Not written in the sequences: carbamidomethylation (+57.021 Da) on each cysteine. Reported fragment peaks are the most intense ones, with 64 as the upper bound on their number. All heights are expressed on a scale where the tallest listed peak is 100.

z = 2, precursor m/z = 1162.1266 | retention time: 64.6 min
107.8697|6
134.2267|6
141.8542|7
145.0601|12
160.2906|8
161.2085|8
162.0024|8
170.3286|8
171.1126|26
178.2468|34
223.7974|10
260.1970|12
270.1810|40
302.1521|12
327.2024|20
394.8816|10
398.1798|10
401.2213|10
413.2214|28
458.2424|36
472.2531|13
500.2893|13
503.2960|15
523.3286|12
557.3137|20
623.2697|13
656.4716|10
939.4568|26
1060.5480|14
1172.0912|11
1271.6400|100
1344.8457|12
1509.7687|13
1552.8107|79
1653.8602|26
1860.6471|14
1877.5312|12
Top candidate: VAVVGMLTPAIPNWLEEGLWK (90%)
PTMs: none
Elemental formula: C110H171N25O28S
Monoisotopic mass: 2322.2446 Da
Precursor error: -2.6 ppm
Intensity explained: 52%
Bond coverage: 8 of 20
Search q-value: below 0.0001
Precursor neutral mass: 2322.239 Da
Residues whose order the peaks leave open: V1-A2, V4-M6, P9-I11, P12-N13, W14-E17, G18-K21
Fragment annotation:
107.8697|6 <?>
134.2267|6 <?>
141.8542|7 <?>
145.0601|12 <?>
160.2906|8 <?>
161.2085|8 <?>
162.0024|8 <?>
170.3286|8 <?>
171.1126|26 <b(2)>
178.2468|34 <?>
223.7974|10 <?>
260.1970|12 <?>
270.1810|40 <b(3)>
302.1521|12 <internal-GML>
327.2024|20 <internal-AVVG>
394.8816|10 <?>
398.1798|10 <internal-PNW>
401.2213|10 <internal-VGML>
413.2214|28 <?>
458.2424|36 <?>
472.2531|13 <?>
500.2893|13 <?>
503.2960|15 <y(4)>
523.3286|12 <?>
557.3137|20 <b(6)>
623.2697|13 <?>
656.4716|10 <?>
939.4568|26 <?>
1060.5480|14 <y(8)>
1172.0912|11 <?>
1271.6400|100 <y(10)>
1344.8457|12 <?>
1509.7687|13 <?>
1552.8107|79 <y(13)>
1653.8602|26 <y(14)>
1860.6471|14 <?>
1877.5312|12 <?>

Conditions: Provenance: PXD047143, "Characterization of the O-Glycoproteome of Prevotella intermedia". The origin of the sample is Prevotella intermedia ATCC 25611 = DSM 20706. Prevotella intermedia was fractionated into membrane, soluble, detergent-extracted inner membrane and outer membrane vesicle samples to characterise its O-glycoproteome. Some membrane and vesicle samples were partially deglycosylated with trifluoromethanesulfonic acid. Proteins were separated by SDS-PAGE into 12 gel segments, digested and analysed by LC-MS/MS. Experimental condition: strain: ATCC 25611. Proteins were digested with trypsin. For these measurements the instrument was Orbitrap Fusion Lumos.